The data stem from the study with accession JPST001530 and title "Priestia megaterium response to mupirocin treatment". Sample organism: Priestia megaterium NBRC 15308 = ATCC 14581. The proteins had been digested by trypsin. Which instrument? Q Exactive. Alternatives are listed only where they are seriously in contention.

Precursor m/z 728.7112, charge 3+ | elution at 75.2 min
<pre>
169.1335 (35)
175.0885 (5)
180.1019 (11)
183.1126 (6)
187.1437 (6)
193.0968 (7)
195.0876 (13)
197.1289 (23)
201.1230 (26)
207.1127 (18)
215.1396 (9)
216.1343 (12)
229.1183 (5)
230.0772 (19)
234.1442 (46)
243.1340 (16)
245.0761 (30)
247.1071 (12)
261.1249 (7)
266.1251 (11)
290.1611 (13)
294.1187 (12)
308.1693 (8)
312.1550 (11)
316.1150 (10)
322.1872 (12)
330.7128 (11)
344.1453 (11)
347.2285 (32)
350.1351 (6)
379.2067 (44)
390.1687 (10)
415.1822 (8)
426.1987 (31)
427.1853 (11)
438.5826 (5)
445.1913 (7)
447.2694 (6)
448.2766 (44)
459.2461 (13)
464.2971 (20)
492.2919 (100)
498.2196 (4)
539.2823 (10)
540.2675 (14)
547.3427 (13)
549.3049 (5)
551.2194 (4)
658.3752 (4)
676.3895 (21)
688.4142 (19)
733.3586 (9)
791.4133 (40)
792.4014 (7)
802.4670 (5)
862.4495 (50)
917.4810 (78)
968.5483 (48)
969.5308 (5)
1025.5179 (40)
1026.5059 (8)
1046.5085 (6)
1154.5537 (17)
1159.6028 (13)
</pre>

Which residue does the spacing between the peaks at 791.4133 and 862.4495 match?
Peak-to-peak difference 71.0362; matches alanine (A), residue mass 71.0371.

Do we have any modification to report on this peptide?
The answer is no.

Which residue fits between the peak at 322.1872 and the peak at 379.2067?
The gap equals 57.0195 and corresponds to glycine (G), which has a residue mass of 57.0215.

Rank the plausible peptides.
IAHGLPVGGDLEYADEVTLSK
Certainty: secure

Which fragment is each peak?
169.1335 = PV-CO internal, 183.1126 = VT-H2O internal, 187.1437 = TL-CO internal, 195.0876 = HG internal, 197.1289 = PV internal, 201.1230 = VT internal, 215.1396 = TL internal, 216.1343 = y2-H2O, 229.1183 = DL internal, 230.0772 = GGD internal, 234.1442 = y2, 243.1340 = LE internal, 245.0761 = DE internal, 266.1251 = AHG internal, 308.1693 = HGL internal, 316.1150 = ADE internal, 322.1872 = b3, 344.1453 = DEV internal, 347.2285 = y3, 350.1351 = YAD internal, 379.2067 = b4, 415.1822 = GDLE internal, 426.1987 = PVGGD internal, 445.1913 = DEVT internal, 448.2766 = y4, 459.2461 = b10++, 464.2971 = a5, 492.2919 = b5, 539.2823 = PVGGDL internal, 547.3427 = y5, 658.3752 = y6-H2O, 676.3895 = y6, 688.4142 = b7, 791.4133 = y7, 862.4495 = y8, 917.4810 = b10, 1025.5179 = y9, 1154.5537 = y10, 1159.6028 = b12

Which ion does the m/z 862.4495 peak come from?
The peak at m/z 862.4495 belongs to y8, i.e. the last 8 residues (ADEVTLSK), charge 1+.

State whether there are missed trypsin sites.
Missed cleavages: none.

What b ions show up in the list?
b3, b4, b5, b7, b10 and b12.